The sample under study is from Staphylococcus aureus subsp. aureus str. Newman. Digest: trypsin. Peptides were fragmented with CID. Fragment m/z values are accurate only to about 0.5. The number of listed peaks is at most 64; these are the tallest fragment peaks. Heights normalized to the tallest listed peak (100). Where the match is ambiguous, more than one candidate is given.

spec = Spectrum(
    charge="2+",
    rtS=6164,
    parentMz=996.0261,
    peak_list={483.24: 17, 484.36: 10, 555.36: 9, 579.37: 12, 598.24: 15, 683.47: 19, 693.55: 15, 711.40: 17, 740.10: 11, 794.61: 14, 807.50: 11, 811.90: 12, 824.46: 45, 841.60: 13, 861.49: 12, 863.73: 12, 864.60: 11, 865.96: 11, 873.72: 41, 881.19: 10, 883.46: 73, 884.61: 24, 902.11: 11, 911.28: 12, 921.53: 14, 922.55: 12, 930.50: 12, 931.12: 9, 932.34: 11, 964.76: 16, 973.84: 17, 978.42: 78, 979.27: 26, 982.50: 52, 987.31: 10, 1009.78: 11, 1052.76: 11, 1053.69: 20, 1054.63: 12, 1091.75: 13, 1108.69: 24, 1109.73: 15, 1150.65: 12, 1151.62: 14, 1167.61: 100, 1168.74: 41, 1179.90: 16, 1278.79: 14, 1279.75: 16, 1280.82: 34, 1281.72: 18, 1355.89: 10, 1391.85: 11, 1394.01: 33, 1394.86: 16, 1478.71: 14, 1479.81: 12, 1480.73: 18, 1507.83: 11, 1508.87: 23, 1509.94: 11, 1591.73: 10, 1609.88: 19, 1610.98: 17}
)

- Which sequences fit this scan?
  MNK(+8)TDLINAVAEQADLTK(+8) (confidence 0.99)

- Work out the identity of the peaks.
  {"y11": 1167.61, "y8": 883.46, "y9": 982.50, "b7": 824.46, "y16^2": 873.72, "y11 M+1": 1168.74, "y12": 1280.82, "y13": 1394.01, "y8 M+1": 884.61, "b10": 1108.69, "y14": 1508.87, "y10": 1053.69, "y15": 1609.88, "y6": 683.47, "y12 M+1": 1281.72, "y15 M+1": 1610.98, "b6": 711.40, "b4": 483.24, "y13 M+1": 1394.86, "b5": 598.24, "b10 M+1": 1109.73, "b8-17": 921.53, "y11-17": 1150.65, "y10 M+1": 1054.63, "b14": 1507.83, "y14 M+1": 1509.94, "b7-17": 807.50, "prec-18^2": 987.31, "y5": 555.36}

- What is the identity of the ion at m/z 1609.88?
  The peak at m/z 1609.88 comes from y15, that is, the last 15 residues (TDLINAVAEQADLTK), charge 1+.

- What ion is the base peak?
  The peak at m/z 1167.61 comes from y11, that is, the last 11 residues (NAVAEQADLTK), charge 1+.